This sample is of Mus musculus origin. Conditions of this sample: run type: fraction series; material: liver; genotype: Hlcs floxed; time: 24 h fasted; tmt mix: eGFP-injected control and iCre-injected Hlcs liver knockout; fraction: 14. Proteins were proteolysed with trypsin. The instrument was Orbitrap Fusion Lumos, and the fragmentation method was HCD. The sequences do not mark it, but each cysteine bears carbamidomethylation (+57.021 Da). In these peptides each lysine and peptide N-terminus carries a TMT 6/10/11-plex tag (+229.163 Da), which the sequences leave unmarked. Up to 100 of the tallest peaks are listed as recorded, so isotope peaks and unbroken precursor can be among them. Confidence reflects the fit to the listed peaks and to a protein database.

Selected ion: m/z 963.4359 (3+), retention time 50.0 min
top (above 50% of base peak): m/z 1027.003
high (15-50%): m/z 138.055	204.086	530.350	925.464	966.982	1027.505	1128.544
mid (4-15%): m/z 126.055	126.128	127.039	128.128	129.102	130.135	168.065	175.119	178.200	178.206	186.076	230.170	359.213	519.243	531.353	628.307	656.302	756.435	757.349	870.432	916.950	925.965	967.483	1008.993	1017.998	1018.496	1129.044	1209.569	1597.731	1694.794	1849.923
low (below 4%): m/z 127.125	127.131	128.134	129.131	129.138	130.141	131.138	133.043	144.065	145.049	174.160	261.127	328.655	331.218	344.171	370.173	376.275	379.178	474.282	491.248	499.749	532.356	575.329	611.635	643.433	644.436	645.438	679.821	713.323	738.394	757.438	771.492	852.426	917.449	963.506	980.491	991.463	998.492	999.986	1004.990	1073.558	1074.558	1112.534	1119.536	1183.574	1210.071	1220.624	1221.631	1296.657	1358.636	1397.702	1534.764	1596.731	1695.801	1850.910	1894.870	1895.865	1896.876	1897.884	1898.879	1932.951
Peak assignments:
- 175.119: y1 +R
- 474.282: y3 +LW
- 575.329: y4 +T
- 738.394: y5 +Y
- 980.491: y7 +QN
- 359.213: b1 +E
- 519.243: b2 +C
- 656.302: b3 +H
- 328.655: b3^2
- 757.349: b4 +T
- 379.178: b4^2
- 870.432: b5 +I
- 998.492: b6 +Q
- 499.749: b6^2
- 1112.534: b7 +N
- 344.171: y2-NH3
- 370.173: b4-H2O^2
- 1358.636: b9-H2O
- 679.821: b9-H2O^2
- 331.218: a1
- 491.248: a2
- 628.307: a3
- 138.055: oxonium HexNAc fragment
- 144.065: oxonium HexNAc fragment
- 168.065: oxonium HexNAc-2H2O
- 186.076: oxonium HexNAc-H2O
- 204.086: oxonium HexNAc
- 925.464: Y0^2
- 1027.003: Y1^2
- 1128.544: Y2^2
- 1209.569: Y3^2
- 1849.923: Y0
- 133.043: Imm-C(cam)
- 230.170: cleaved tag
- 126.128: reporter
- 127.125: reporter
- 127.131: reporter
- 128.128: reporter
- 128.134: reporter
- 129.131: reporter
- 129.138: reporter
- 130.135: reporter
- 130.141: reporter
- 131.138: reporter
- 925.965: Y0^2 M+1
- 1027.505: Y1^2 M+1
- 1129.044: Y2^2 M+1
- 1210.071: Y3^2 M+1
Candidate peptides:
- ECHTIQNYTLWR carrying about 1038 Da of N-glycan of unsettled composition 90%
Measured neutral mass: 2887.286 Da